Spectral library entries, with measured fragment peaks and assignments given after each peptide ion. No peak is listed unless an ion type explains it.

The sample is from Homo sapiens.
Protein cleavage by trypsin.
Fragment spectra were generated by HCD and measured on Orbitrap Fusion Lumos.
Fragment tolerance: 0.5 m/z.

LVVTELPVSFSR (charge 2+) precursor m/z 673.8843
120.1,10 imm F;
175.1,11 y(1);
185.2,57 a(2);
213.2,53 b(2);
244.1,7 y(2)-H2O;
312.2,20 b(3);
395.2,6 b(4)-H2O;
413.2,8 b(4);
496.3,8 y(4);
524.3,9 b(5)-H2O;
542.3,10 b(5);
637.4,6 b(6)-H2O;
692.4,100 y(6);
693.3,27 y(6) isotope;
805.5,31 y(7);
806.5,10 y(7) isotope;
934.4,25 y(8);
935.5,11 y(8) isotope;
1035.5,63 y(9);
1036.5,32 y(9) isotope;
1134.6,54 y(10);
1135.6,31 y(10) isotope
Estimated probability: 0.90

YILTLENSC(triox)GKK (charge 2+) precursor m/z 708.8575
129.1,18 y(1)-H2O;
147.1,14 y(1);
249.2,73 a(2);
258.1,29 y(2)-NH3;
277.2,39 b(2);
314.1,26 y(3)-H2O;
332.2,17 y(3);
483.1,16 y(4);
667.3,12 y(6)-NH3;
684.3,30 y(6);
685.3,14 y(6) isotope;
813.3,15 y(7);
814.4,10 y(7) isotope;
847.4,100 b(7);
848.4,34 b(7) isotope;
926.4,18 y(8);
927.4,13 y(8) isotope;
1027.5,20 y(9);
1123.5,10 y(10)-NH3;
1140.5,27 y(10)
Estimated probability: 0.90